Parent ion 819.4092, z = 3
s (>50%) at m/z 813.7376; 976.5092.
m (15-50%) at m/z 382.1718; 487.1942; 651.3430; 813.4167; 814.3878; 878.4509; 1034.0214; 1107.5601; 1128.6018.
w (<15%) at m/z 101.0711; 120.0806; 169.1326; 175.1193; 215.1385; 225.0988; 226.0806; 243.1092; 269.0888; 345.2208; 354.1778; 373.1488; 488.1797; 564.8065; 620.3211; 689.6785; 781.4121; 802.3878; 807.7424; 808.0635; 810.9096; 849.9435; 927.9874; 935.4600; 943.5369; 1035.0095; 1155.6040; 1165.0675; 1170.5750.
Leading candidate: QNFDPVGHYSRPDVTNLQVNR [near certain, 99%]
Modified residues: none
Mass error: +2.6 ppm
Explained intensity: 67%
Cleavages seen: 11 of 20
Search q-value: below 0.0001
Taxon: Cellulophaga lytica
Peak identities:
mz,ion
813.7376,precursor-NH3³⁺
976.5092,y17²⁺
813.4167,precursor-H2O³⁺
878.4509,y15²⁺
1107.5601,y19²⁺
1034.0214,y18²⁺
487.1942,b4-H2O
781.4121,y13²⁺
849.9435,y14²⁺
243.1092,b2
488.1797,b4-NH3
120.0806,imm(F)
927.9874,y16²⁺
943.5369,y8
373.1488,b3-NH3
1155.6040,y10
101.0711,a1
226.0806,b2-NH3
1035.0095,b18²⁺
225.0988,b2-H2O
175.1193,y1

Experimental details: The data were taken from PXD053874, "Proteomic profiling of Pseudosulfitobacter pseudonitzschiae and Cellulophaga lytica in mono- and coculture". Species listed for the study: Cellulophaga lytica and Pseudosulfitobacter pseudonitzschiae. Conditions of this sample: material: cells from agar colonies; medium: RMAR agar (1.2% agar). Protease for the digest: trypsin. These are HCD spectra acquired on Orbitrap Exploris 480.